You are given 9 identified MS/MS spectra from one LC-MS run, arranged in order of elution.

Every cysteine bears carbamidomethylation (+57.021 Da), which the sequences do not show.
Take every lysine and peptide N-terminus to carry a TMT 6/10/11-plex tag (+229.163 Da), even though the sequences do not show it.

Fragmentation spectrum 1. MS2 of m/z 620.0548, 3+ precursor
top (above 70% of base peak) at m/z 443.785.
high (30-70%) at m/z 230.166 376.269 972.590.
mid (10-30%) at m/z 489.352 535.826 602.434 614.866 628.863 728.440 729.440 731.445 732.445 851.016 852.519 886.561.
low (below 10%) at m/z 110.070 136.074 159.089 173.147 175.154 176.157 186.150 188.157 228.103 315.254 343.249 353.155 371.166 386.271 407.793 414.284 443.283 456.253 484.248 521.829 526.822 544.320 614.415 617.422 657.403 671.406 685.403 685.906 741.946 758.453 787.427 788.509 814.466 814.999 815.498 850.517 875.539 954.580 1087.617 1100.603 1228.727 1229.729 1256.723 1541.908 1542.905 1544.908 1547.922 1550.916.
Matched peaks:
W immonium 159.089
tag ion 230.166
a1 315.254
b1 343.249
int PSW-H2O 353.155
int PSW 371.166
y1 376.269
b3++ 386.271
b2 414.284
b4++ 443.785
int PSWI 484.248
y2 489.352
b6-H2O++ 526.822
b6++ 535.826
int AKD 544.320
y3 602.434
b7++ 628.863
b8++ 685.403
b8++ 13C 685.906
b9++ 741.946
y9++ 758.453
y4 788.509
y5 875.539
b4 886.561
y6-H2O 954.580
y6 972.590
y7 1087.617
a7 1228.727
a7 13C 1229.729
b7 1256.723
Candidate: IAKDPSWIIK
Estimated confidence: 99%

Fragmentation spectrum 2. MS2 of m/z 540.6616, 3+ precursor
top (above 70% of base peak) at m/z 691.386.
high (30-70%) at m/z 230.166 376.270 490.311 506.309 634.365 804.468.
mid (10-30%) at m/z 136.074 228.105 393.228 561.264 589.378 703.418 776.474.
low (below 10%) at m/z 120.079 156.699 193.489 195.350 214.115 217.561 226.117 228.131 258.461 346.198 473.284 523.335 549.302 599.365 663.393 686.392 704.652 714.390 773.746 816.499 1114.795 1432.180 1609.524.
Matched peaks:
Y immonium 136.074
int NV 214.115
int LN 228.131
tag ion 230.166
y1 376.270
b1 393.228
y2-NH3 473.284
y2 490.311
b2 506.309
y3 589.378
b3 634.365
a4 663.393
y4-NH3 686.392
b4 691.386
y4 703.418
a5 776.474
b5 804.468
y5 816.499
Candidate: YIQGILNVNK
Estimated confidence: 99%

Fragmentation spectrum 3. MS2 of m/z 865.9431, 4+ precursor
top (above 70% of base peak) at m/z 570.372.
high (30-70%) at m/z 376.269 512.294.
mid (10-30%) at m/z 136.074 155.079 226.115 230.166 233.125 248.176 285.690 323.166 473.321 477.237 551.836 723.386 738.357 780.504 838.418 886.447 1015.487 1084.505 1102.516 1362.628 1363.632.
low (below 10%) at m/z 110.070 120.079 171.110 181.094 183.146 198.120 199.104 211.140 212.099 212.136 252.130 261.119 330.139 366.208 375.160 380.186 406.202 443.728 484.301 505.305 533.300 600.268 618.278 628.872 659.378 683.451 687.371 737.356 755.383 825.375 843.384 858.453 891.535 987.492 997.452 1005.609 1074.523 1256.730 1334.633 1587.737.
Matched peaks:
F immonium 120.079
Y immonium 136.074
int PG 155.079
int PT-CO 171.110
int PT-H2O 181.094
int PL-CO 183.146
int PQ-CO 198.120
int PT 199.104
int PL 211.140
int PN 212.099
int PQ 226.115
tag ion 230.166
int PY-CO 233.125
int PGP 252.130
int PY 261.119
y3++ 285.690
int PQP 323.166
int PNY 375.160
y1 376.269
int QPGP 380.186
y2 473.321
int PGPPQ 477.237
a3 484.301
b3 512.294
int PPQPL 533.300
y8++ 551.836
y3 570.372
int PQPNY 600.268
int PTFGSQ 618.278
y10++ 628.872
y4 683.451
b5 723.386
y5 780.504
a6 858.453
b6 886.447
y6-NH3 891.535
a7 987.492
y7 1005.609
b7 1015.487
a8 1074.523
b8-H2O 1084.505
b8 1102.516
y10 1256.730
a10 1334.633
b10 1362.628
b10 13C 1363.632
b13 1587.737
Candidate: GPQPNYESPYPGAPTFGSQPGPPQPLPPK
Estimated confidence: 90%

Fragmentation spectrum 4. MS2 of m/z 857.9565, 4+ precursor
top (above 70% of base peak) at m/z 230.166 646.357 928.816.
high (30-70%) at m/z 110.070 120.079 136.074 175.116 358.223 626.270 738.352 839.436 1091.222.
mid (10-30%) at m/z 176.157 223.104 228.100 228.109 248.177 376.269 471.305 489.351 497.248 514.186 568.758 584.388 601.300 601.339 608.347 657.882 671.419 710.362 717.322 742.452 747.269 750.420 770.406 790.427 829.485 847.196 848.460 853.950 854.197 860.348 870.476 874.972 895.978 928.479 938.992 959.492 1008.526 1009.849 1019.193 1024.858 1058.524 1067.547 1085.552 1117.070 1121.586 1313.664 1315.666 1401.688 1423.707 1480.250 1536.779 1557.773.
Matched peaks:
F immonium 120.079
Y immonium 136.074
y1 175.116
tag ion 230.166
b1 358.223
b2 471.305
b3 584.388
y8++ 608.347
y5 646.357
y9++ 657.882
b4 671.419
b5 742.452
y11++ 750.420
b6 829.485
b20+++ 928.479
y14++ 938.992
y15-NH3++ 1008.526
b8 1121.586
Candidate: QLLSASYEFQREFTQGVKPDWTIAR
Estimated confidence: 99%

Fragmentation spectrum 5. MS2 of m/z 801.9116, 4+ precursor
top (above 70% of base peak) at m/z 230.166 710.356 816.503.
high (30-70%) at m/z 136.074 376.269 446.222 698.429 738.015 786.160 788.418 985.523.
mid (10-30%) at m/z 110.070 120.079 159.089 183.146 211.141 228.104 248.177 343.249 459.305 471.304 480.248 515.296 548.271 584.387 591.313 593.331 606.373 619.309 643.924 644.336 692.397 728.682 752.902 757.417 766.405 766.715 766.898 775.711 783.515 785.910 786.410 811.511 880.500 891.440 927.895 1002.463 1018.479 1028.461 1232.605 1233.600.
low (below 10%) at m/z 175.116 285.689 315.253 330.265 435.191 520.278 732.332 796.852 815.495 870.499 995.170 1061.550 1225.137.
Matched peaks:
F immonium 120.079
W immonium 159.089
tag ion 230.166
y1 376.269
b6++ 446.222
y2-CH4SO 459.305
y3-CH4SO 606.373
b10++ 732.332
b14+++ 738.015
b15+++ 775.711
precursor-CH4SO++++ 785.910
precursor-CH4SO++++ 13C 786.160
precursor-CH4SO++++ 13C2 786.410
b11++ 796.852
y5-CH4SO 816.503
y5 880.500
b6 891.440
b13++ 927.895
b7-NH3 1002.463
Candidate: GGFREDQWEEEFDKIPLFM[Oxidation]K
Estimated confidence: 90%

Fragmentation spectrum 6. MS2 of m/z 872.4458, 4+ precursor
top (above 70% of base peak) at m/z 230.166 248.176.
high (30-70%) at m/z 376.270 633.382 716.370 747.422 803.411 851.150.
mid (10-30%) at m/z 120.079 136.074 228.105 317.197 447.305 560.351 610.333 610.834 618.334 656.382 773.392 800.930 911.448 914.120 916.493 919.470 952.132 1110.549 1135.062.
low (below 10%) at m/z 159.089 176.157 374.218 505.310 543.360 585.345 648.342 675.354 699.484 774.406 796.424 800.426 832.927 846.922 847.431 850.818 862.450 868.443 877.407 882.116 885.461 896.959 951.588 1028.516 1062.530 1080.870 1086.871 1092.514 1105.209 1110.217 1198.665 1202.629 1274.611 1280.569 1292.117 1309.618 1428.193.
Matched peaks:
Y immonium 136.074
tag ion 230.166
y1 376.270
y2 505.310
b3 585.345
b4 656.382
y4 796.424
y5 911.448
Candidate: QQVAPM[Oxidation]DDETGKELVLALYDYQEK
Estimated confidence: 90%

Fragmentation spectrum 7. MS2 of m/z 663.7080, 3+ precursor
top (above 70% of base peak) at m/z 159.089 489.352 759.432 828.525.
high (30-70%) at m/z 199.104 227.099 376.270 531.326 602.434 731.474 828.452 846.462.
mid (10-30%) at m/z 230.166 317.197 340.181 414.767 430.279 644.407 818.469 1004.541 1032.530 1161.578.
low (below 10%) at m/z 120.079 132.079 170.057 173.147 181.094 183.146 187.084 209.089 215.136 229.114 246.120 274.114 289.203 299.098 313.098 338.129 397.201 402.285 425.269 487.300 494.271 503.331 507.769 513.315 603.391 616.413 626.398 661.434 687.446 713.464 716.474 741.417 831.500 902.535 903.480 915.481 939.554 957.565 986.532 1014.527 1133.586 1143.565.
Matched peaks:
W immonium 159.089
int EP-CO 199.104
int EP-H2O 209.089
int LT 215.136
int EP 227.099
int LD 229.114
tag ion 230.166
int SW-CO 246.120
int SW 274.114
a1 289.203
b1 317.197
int PEL 340.181
y1 376.270
a2 402.285
y5++ 414.767
b2 430.279
y2 489.352
a3 503.331
b3-H2O 513.315
b3 531.326
y3 602.434
a4 616.413
b4-H2O 626.398
b4 644.407
y4-H2O 713.464
y4 731.474
b5-H2O 741.417
b5 759.432
a6 818.469
b6-H2O 828.452
y5 828.525
b6 846.462
y6-H2O 939.554
y6 957.565
a7 1004.541
b7-H2O 1014.527
b7 1032.530
a8 1133.586
b8-H2O 1143.565
b8 1161.578
Candidate: SLTLDSWEPELLK
Estimated confidence: 99%

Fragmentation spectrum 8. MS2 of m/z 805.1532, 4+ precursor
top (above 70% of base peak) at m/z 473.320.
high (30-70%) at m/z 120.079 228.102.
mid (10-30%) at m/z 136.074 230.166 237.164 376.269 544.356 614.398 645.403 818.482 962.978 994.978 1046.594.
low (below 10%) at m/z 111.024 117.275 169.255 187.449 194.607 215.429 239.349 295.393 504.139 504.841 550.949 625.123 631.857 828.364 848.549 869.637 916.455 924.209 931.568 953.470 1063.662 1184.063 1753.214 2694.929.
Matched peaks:
F immonium 120.079
Y immonium 136.074
tag ion 230.166
y2++ 237.164
y1 376.269
y2 473.320
y3 544.356
b4 614.398
y4 645.403
b6 818.482
b7 931.568
b8 1046.594
Candidate: LASLFGLDQATM[Oxidation]GHGNEFFQYTAPK
Estimated confidence: 90%

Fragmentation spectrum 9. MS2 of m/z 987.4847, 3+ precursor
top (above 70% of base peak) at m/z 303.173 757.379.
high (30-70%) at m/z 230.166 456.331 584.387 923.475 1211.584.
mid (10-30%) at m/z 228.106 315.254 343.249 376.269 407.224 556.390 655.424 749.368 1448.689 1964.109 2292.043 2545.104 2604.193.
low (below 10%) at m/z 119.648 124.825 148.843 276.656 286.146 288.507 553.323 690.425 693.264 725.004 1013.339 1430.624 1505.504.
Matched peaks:
tag ion 230.166
y2-NH3 286.146
y2 303.173
a1 315.254
b1 343.249
b2 456.331
a3 556.390
b3 584.387
b4 655.424
y13++ 757.379
Candidate: LLQAPFTDCGDGPMLRLEELGDQR
Estimated confidence: 90%

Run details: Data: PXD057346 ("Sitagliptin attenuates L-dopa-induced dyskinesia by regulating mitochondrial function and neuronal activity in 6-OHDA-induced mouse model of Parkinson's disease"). Species: Mus musculus. Sample details: run type: fraction series; material: striatum; mixed conditions: vehicle + L-dopa and sitagliptin + L-dopa; fraction: fraction 03. The digestion used trypsin. Acquisition details: instrument Orbitrap Exploris 240, fragmentation HCD.